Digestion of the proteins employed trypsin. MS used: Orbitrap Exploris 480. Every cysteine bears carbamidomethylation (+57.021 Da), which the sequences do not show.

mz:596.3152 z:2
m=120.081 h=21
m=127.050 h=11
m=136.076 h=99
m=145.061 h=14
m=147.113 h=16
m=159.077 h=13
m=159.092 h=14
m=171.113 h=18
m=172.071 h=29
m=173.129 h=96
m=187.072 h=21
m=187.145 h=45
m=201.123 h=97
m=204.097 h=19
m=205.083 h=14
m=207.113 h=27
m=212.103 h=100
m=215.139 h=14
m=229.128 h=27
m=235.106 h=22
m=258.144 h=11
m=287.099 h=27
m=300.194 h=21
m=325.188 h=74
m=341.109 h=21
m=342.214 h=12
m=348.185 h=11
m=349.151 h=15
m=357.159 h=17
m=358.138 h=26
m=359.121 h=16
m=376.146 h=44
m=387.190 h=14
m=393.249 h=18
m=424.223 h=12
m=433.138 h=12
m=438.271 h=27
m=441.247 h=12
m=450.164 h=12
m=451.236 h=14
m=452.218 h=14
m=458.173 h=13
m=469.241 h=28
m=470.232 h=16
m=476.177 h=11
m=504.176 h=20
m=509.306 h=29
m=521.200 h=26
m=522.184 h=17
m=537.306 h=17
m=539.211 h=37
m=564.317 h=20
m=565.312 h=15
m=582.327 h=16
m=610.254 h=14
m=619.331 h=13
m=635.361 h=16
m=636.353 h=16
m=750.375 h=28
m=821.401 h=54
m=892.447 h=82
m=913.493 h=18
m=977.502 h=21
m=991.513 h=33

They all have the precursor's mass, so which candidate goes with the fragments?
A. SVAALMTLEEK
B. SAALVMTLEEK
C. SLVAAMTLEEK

C, namely SLVAAMTLEEK.

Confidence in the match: 99%
Identified fragments: 147.113: y1, 173.129: a2, 201.123: b2, 258.144: y2-H2O, 300.194: b3, 387.190: y3-H2O, 619.331: y5, 750.375: y6, 821.401: y7, 892.447: y8, 991.513: y9